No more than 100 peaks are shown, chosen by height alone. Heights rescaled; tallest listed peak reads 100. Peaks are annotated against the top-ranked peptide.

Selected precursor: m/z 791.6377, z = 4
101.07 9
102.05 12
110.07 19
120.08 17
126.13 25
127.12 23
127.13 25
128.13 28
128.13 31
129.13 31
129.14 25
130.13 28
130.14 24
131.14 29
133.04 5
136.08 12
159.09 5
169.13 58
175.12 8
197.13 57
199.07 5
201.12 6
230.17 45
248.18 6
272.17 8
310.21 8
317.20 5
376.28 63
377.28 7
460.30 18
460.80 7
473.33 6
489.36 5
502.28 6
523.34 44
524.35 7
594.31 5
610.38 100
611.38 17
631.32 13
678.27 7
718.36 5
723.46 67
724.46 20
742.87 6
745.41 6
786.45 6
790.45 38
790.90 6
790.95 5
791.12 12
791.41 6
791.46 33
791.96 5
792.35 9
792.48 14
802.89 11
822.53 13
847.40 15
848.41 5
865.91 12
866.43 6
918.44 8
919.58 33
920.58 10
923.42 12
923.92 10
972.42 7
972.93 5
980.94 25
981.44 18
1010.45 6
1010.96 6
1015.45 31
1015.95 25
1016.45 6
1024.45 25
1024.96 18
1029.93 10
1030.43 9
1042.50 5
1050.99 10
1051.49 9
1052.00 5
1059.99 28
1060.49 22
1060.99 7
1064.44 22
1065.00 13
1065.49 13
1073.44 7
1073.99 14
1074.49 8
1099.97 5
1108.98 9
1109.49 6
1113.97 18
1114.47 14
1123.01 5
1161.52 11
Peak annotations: 610.38 y3 | 723.46 y4 | 376.28 y1 | 169.13 internal VP-CO | 197.13 internal VP | 230.17 cleaved tag | 523.34 y2 | 919.58 y6 | 128.13 tag reporter | 129.13 tag reporter | 131.14 tag reporter | 128.13 tag reporter | 130.13 tag reporter | 129.14 tag reporter | 126.13 tag reporter | 1024.45 b18-H3PO4²⁺ | 980.94 b17-H3PO4²⁺ | 127.13 tag reporter | 130.14 tag reporter | 127.12 tag reporter | 1064.44 b18-H2O²⁺ | 724.46 y4 M+1 | 981.44 b17-H3PO4²⁺ M+1 | 460.30 y6²⁺ | 1113.97 b19-H2O²⁺ | 1024.96 b18-H3PO4²⁺ M+1 | 611.38 y3 M+1 | 120.08 imm(F) | 847.40 b6 | 1073.99 b19-H3PO4²⁺ | 1114.47 b19-H2O²⁺ M+1 | 822.53 y5 | 631.32 b4 | 865.91 b15-H3PO4²⁺ | 102.05 imm(E) | 923.42 b16-H3PO4²⁺ | 1161.52 b9 | 802.89 b13²⁺ | 923.92 b16-H3PO4²⁺ M+1 | 920.58 y6 M+1 | 1029.93 b17²⁺ | 1030.43 b17²⁺ M+1 | 101.07 imm(Q) | 1074.49 b19-H3PO4²⁺ M+1 | 310.21 internal PVI | 918.44 b7 | 972.42 b16²⁺ | 377.28 y1 M+1 | 524.35 y2 M+1 | 1073.44 b18²⁺ | 460.80 y6²⁺ M+1 | 742.87 y11-H2O²⁺ | 502.28 b3 | 201.12 internal SI | 317.20 b1 | 718.36 b5
Match: (+229.16)-SQGESEAQDSISRGS(+79.97)DDSVPVISFK(+229.16)
ID confidence: leaning
Alternatives: (+229.16)-SQGESEAQDS(+79.97)ISRGSDDSVPVISFK(+229.16) (doubtful); (+229.16)-SQGESEAQDSIS(+79.97)RGSDDSVPVISFK(+229.16) (doubtful)
Source protein: Ribosomal protein S6 kinase delta-1 (Rps6kc1, A0A0G2KB60)
Location: 645-669
Organism: Rattus norvegicus
Measured neutral mass: 3162.522 Da

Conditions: The sample derives from Rattus norvegicus. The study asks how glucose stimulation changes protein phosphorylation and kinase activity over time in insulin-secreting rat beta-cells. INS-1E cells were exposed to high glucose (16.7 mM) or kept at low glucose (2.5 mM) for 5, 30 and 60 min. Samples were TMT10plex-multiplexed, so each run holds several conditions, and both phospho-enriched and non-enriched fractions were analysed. Sample details: strain: INS-1E; material: cell lysate; medium: Krebs-Ringer bicarbonate HEPES buffer; extract: TiO2 phosphopeptide-enriched; multiplexed conditions: high glucose 16.7 mM and low glucose 2.5 mM at 5, 30 and 60 min. The enzyme used for digestion was trypsin. Acquisition was done on LTQ Orbitrap Elite.